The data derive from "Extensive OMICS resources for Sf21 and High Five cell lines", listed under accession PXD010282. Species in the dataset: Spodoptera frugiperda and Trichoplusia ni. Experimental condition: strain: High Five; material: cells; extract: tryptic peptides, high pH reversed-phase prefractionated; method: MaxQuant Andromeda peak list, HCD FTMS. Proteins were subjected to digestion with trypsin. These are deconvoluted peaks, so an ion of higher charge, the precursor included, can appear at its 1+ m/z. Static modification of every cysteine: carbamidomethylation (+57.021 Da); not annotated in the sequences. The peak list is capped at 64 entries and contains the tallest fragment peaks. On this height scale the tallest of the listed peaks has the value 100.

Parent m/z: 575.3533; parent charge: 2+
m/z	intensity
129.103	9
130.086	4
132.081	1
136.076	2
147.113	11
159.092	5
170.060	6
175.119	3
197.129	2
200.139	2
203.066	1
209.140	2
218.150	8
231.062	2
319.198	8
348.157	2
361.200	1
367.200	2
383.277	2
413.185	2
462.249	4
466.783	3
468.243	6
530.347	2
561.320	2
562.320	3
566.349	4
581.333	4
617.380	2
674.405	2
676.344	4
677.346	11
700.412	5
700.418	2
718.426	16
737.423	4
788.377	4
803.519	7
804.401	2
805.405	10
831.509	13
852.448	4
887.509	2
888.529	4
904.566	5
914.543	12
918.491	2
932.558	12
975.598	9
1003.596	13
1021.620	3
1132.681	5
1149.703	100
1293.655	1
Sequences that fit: {"RLIFSTITAK": "very high"}
Calculated mass: 1148.6917 Da | Error: +0.3 ppm | Share of listed intensity explained: 69% | Cleavages seen: 7 of 9 | Measured neutral mass: 1148.692 Da | Order not fixed by the main ion series: R1-I3
Explained peaks: 129.103 (y1-H2O+); 130.086 (y1-NH3+); 147.113 (y1+); 200.139 (y2-H2O+); 218.150 (y2+); 319.198 (y3+); 383.277 (b3+); 466.783 (b8++); 530.347 (b4+); 566.349 (parent-H2O++); 617.380 (b5+); 700.412 (b6-H2O+); 718.426 (b6+); 803.519 (a7+); 831.509 (b7+); 904.566 (a8+); 914.543 (b8-H2O+); 932.558 (b8+); 975.598 (y9-H2O+); 1003.596 (b9+); 1149.703 (parent+)